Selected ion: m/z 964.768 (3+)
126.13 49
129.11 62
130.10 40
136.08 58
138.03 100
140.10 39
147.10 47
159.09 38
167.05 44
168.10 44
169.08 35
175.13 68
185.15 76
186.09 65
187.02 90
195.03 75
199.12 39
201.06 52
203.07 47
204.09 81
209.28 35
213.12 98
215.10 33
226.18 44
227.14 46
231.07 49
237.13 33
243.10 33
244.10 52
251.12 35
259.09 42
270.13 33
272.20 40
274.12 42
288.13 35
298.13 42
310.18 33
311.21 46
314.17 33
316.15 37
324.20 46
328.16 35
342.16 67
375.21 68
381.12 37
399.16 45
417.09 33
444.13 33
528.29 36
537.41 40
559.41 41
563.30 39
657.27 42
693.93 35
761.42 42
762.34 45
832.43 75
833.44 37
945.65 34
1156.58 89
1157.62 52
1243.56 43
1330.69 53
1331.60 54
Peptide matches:
- ETEGEEQAQLLHVSSPNLASDS(+79.97)DLSR - favoured
- ETEGEEQAQLLHVSSPNLAS(+79.97)DSDLSR - outside chance
- ETEGEEQAQLLHVSSPNLASDSDLS(+79.97)R - outside chance
Protein: Potassium voltage-gated channel subfamily A member 1 (Kcna1, P16388)
Position in protein: 418-443
Organism: Mus musculus
Observed mass: 2891.282 Da
Labelled peaks (top candidate): y1 (175.13) | y3 (375.21) | y5 (657.27) | y24++ (1331.60) | b2 (231.07) | b4 (417.09) | y7-H3PO4 (761.42) | y11-H3PO4 (1156.58) | y12-H3PO4 (1243.56) | a2 (203.07)

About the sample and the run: Species of origin: Mus musculus. Instrument: Orbitrap Fusion Lumos. Low-resolution MS/MS; allow 0.5 m/z on fragment masses.